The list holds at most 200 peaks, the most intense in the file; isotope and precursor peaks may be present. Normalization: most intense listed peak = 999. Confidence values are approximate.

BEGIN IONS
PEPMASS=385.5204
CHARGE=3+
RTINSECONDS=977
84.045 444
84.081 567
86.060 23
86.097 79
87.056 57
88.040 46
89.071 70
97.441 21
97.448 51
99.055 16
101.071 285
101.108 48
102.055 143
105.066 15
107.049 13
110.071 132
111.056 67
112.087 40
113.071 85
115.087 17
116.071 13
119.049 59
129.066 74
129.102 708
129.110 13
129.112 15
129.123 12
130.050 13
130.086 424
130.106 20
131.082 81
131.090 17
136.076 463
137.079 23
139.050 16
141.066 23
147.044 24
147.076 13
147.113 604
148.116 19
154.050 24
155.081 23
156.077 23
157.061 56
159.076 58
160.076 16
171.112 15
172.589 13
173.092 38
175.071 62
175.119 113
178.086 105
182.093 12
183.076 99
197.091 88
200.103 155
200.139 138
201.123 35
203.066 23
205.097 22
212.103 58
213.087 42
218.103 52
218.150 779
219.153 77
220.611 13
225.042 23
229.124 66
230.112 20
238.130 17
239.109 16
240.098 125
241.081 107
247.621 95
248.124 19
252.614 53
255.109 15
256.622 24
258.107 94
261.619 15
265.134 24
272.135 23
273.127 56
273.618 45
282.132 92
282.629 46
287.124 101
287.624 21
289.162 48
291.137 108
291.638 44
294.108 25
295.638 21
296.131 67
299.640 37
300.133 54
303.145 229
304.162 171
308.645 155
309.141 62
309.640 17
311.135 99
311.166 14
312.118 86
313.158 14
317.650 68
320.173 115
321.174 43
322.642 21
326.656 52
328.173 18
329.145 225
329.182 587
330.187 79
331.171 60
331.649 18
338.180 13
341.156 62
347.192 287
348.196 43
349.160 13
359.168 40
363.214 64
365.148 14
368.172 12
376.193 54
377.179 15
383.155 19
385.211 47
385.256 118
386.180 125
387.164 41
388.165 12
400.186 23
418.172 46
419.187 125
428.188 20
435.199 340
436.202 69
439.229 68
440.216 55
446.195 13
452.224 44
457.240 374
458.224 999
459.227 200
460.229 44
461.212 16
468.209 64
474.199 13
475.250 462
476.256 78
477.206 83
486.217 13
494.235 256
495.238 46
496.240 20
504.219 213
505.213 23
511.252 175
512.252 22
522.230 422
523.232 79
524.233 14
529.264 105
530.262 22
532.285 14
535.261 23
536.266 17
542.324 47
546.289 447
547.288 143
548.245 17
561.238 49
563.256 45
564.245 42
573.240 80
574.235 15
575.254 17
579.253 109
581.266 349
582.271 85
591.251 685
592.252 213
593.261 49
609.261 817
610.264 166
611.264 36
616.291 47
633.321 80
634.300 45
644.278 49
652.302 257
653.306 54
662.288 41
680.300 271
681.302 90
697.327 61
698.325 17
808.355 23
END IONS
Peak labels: y1 +K = 147.113, y2 +A = 218.150, y3 +E = 347.192, y4 +Q = 475.250, y4++ = 238.130, y5 +A = 546.289, y6 +S = 633.321, b2 +YR = 320.173, b3 +D = 435.199, b3++ = 218.103, b4 +S = 522.230, b4++ = 261.619, b5 +S = 609.261, b6 +A = 680.300, b7 +Q = 808.355, y1-H2O = 129.102, y1-NH3 = 130.086, y2-H2O = 200.139, y2-NH3 = 201.123, y3-H2O = 329.182, y4-H2O = 457.240, y4-NH3 = 458.224, y4-H2O++ = 229.124, y5-NH3 = 529.264, y5-NH3++ = 265.134, y6-NH3 = 616.291, b2-NH3 = 303.145, b3-NH3 = 418.172, b4-H2O = 504.219, b4-H2O++ = 252.614, b5-H2O = 591.251, b5-H2O++ = 296.131, b6-H2O = 662.288, b6-H2O++ = 331.649, a4 = 494.235, a5 = 581.266, a6 = 652.302, SA-CO internal = 131.082, SA-H2O internal = 141.066, SS-CO internal = 147.076, SS-H2O internal = 157.061, SA internal = 159.076, SS internal = 175.071, AQ internal = 200.103, DS internal = 203.066, QE-CO internal = 230.112, QE-H2O internal = 240.098, QE internal = 258.107, RD internal = 272.135, AQE-H2O internal = 311.135, AQE internal = 329.145, RDS-H2O internal = 341.156, RDS internal = 359.168, imm(E-H2O) = 84.045, imm(K-NH3) = 84.081, imm(D) = 88.040, imm(Q) = 101.071, imm(K) = 101.108, imm(E) = 102.055, imm(R-NH3) = 112.087, imm(R) = 129.112, imm(Y) = 136.076, y1-NH3 isotope = 131.090, imm(Y) isotope = 137.079, y1 isotope = 148.116, y2 isotope = 219.153, b2 isotope = 321.174, y3-H2O isotope = 330.187, y3 isotope = 348.196, b3 isotope = 436.202, y4-NH3 isotope = 459.227, y4-NH3 2nd isotope = 460.229, y4 isotope = 476.256, a4 isotope = 495.238, a4 2nd isotope = 496.240, b4 isotope = 523.232, b4 2nd isotope = 524.233, y5 isotope = 547.288, a5 isotope = 582.271, b5-H2O isotope = 592.252, b5-H2O 2nd isotope = 593.261, b5 isotope = 610.264, b5 2nd isotope = 611.264, a6 isotope = 653.306, b6 isotope = 681.302
Match: YRDSSAQEAK [99%]
PTMs: none | Precursor error: +2.6 ppm | Explained intensity: 74% | Bonds covered: 8 of 9 | Source protein: Capping protein inhibiting regulator of actin like (Cracdl, E9Q3M9) | Position in protein: 903-912

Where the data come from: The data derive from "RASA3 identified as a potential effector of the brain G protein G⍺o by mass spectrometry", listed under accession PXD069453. Organism(s): Mus musculus. Sample conditions: material: whole brain lysate immunoprecipitate; treatment: control IgG IP; extract: gel plug in-gel tryptic digest. The proteins were cleaved with trypsin. Peptides were fragmented with HCD and the spectra were recorded on Q Exactive Plus.